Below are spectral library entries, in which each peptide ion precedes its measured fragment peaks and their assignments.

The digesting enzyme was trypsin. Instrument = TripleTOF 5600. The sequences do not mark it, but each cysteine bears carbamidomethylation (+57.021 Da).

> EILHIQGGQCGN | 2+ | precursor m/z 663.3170
110.073 31 immonium H
133.062 36 y(1)
136.066 19
166.063 15
173.049 14
173.096 15
185.083 14
190.079 15 y(2)
197.117 15
215.134 15
218.064 19
225.100 24
251.154 41
259.107 24
267.067 19
270.132 21
315.073 23
332.103 21 y(3)-H2O
350.115 57 y(3)
361.209 21
377.140 21
428.032 20
439.100 33
443.175 21
449.222 25
465.282 21 a(4)
475.279 21
493.280 53 b(4)
588.352 24 b(5)-H2O
592.211 55 y(6)
606.355 48 b(5)
645.060 26
645.309 60
654.291 28
734.420 100 b(6)
749.391 21
751.400 15
780.355 15
781.380 27
791.448 36 b(7)
813.421 19
822.339 29
848.455 40 b(8)
865.482 24
958.454 22
958.505 19 b(9)-H2O
970.412 16 y(9)
976.514 91 b(9)
1022.402 21
1066.448 10
1080.515 21
1084.501 10
1091.512 10
1118.573 10
1136.547 45 b(10)
1137.571 15
1448.628 5
1617.664 5
1691.001 5
1977.846 5
Confidence: almost certain

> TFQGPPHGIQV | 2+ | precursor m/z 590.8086
102.056 13
110.070 13 immonium H
120.080 33 immonium F
130.051 13
158.092 20
176.112 13
199.105 13
212.143 13
217.095 13
221.131 100 a(2)
228.132 20 y(2)-H2O
229.113 20
235.116 40 PH internal
239.134 13
239.177 13
249.125 33 b(2)
377.175 20 b(3)
405.229 13
408.204 13
426.245 20
434.194 20
472.232 33
559.298 33
648.340 13
650.358 20 y(6)
670.344 20
671.296 20
687.354 33
701.247 13
747.415 59 y(7)
748.440 13
788.433 13
798.396 13
804.355 13
804.422 79 y(8)
805.445 13
915.475 33 y(9)-NH3
932.475 33
935.492 33 b(9)
1212.238 7
1286.486 7
1295.144 7
1369.602 7
1372.438 7
1633.809 7
1674.698 7
Confidence: almost certain

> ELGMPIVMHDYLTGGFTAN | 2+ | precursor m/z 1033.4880
133.064 1
225.122 2 b(2)-H2O
282.146 1 b(3)-H2O
287.138 4 y(3)-H2O
300.158 5 b(3)
305.147 3 y(3)
337.189 2
355.199 2
363.171 1
374.220 1
403.204 1 a(4)
413.188 1 b(4)-H2O
431.200 2 b(4)
434.203 2 y(4)-H2O
446.204 1
452.215 1 y(4)
509.246 2 y(5)
535.253 1
566.259 4 y(6)
641.333 1 b(6)
667.304 5 y(7)
693.333 1
740.399 1 b(7)
743.349 1
780.390 2 y(8)
856.408 1
931.937 3 b(17)++
932.455 2
969.489 1
1024.500 4 prec-H2O++
1024.988 6 prec-NH3++
1184.592 1
1195.542 1 y(11)
1286.584 2 b(11)
1303.642 1
1326.595 2 y(12)
1381.657 3 b(12)-H2O
1399.673 8 b(12)
1400.722 1
1406.668 2
1414.680 1
1425.670 2 y(13)
1432.692 1
1482.730 2 b(13)-H2O
1500.724 3 b(13)
1557.751 2 b(14)
1614.773 2 b(15)
1618.732 1 y(15)-NH3
1635.785 8 y(15)
1635.810 1
1761.831 5 b(16)
1761.850 2
1844.879 2 b(17)-H2O
1915.928 5 b(18)-H2O
1933.928 5 b(18)
2029.932 2
2065.979 100 prec
2811.304 2
Confidence: almost certain